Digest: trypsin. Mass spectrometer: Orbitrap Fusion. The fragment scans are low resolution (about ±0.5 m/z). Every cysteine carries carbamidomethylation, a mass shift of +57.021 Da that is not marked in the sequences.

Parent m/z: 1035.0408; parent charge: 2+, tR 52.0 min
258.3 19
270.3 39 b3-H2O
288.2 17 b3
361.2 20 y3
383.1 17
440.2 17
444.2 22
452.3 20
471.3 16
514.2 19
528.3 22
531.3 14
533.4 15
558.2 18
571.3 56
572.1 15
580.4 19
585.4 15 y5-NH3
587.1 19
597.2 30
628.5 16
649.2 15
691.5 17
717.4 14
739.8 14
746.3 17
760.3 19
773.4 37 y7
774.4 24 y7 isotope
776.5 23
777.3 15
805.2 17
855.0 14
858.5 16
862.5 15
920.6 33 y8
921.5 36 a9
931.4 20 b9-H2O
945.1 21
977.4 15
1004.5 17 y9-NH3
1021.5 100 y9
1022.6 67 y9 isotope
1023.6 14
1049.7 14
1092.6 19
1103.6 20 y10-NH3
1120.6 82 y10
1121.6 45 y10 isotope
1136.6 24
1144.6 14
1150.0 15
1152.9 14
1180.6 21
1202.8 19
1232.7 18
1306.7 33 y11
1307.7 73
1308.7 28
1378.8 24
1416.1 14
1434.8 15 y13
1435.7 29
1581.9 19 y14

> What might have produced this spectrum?
VSTLSFGAWVTFGNQLDVK
Confidence: 99%

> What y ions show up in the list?
y3, y7, y8, y9, y10, y11, y13 and y14.

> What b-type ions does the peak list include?
b3.